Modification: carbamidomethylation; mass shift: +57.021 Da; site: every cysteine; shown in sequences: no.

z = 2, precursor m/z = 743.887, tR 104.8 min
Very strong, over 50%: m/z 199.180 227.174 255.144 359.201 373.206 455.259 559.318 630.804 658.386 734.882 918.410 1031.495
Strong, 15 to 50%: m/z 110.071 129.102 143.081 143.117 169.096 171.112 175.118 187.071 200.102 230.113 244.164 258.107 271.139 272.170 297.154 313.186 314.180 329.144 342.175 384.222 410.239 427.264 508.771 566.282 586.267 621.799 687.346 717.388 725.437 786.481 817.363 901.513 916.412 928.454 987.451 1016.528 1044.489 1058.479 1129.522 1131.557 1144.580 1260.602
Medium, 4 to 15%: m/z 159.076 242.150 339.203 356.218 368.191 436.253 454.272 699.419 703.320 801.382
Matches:
* LLEDDN[Deamidated]KVTVSPR (99%)
Mods: deamidation on N6
Monoisotopic mass: 1485.7675 Da
Order taken from the database: T9-V10
Fragment ions:
ion	m/z
a2	199.180
y11++	630.804
y6	658.386
b2	227.174
y2-NH3	255.144
y3	359.201
y5	559.318
precursor-H2O++	734.882
y12++	687.346
y8	901.513
y3-NH3	342.175
y11	1260.602
y2	272.170
y10	1131.557
y11-H2O++	621.799
y10++	566.282
y7	786.481
y9	1016.528
y1	175.118
b8	928.454
y9++	508.771
b5	586.267
b3	356.218

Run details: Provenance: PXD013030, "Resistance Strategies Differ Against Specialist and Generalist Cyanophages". Sample details: organism: Synechococcus; treatment: cyanophage infection. The proteins underwent trypsin digestion. Data were collected with HCD fragmentation on Q Exactive.